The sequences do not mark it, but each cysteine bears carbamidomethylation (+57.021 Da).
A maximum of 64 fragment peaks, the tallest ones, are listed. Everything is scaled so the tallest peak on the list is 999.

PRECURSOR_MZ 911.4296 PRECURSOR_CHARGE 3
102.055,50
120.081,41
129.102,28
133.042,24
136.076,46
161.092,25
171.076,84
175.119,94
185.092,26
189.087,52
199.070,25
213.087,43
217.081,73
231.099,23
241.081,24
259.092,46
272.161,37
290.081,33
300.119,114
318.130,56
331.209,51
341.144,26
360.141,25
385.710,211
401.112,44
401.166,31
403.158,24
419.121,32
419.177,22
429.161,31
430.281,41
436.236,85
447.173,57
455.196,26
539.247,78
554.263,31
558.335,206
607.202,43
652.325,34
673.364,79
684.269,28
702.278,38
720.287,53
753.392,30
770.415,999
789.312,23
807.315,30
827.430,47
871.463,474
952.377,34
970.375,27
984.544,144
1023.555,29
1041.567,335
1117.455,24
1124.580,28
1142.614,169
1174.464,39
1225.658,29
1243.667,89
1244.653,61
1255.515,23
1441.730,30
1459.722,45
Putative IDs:
#1 STEECLSYFGVSETTGLTPDQVK[Formyl]R 90%
Molecular formula: C116H182N30O44S
Precursor error: +0.8 ppm
Intensity explained: 92%
Source protein: Sarcoplasmic/endoplasmic reticulum calcium ATPase 1 (Atp2a1, Q8R429)
Position in protein: 8-31
Measured neutral mass: 2731.267 Da
Annotated peaks: 102.06: imm. E, 120.08: imm. F, 133.04: imm. C(cam), 136.08: imm. Y, 161.09: a2, 171.08: b2-H2O, 175.12: y1, 185.09: internal PD-CO, 189.09: b2, 199.07: internal SE-H2O, 213.09: internal PD, 217.08: internal SE, 231.10: internal TE, 241.08: internal EE-H2O, 259.09: internal EE, 272.16: internal TGL, 290.08: internal EC, 300.12: b3-H2O, 318.13: b3, 331.21: y2, 341.14: internal PDQ, 360.14: internal TEE, 385.71: y6++, 401.11: internal EEC-H2O, 419.12: internal EEC, 419.18: a4, 429.16: b4-H2O, 430.28: y3, 436.24: y7++, 447.17: b4, 558.34: y4, 607.20: b5, 673.36: y5, 702.28: b6-H2O, 720.29: b6, 753.39: y6-NH3, 770.42: y6, 789.31: b7-H2O, 807.32: b7, 871.46: y7, 952.38: b8-H2O, 970.38: b8, 984.54: y8, 1023.56: y9-H2O, 1041.57: y9, 1117.46: b9, 1142.61: y10, 1174.46: b10, 1225.66: y11-H2O, 1243.67: y11, 1255.52: b11-H2O, 1441.73: y13-H2O, 1459.72: y13

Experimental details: The specimen is from Mus musculus. Conditions of this sample: genotype: wild type; material: skeletal muscle; extract: integral membrane fraction (carbonate-extracted); time: adult. Protease for the digest: trypsin.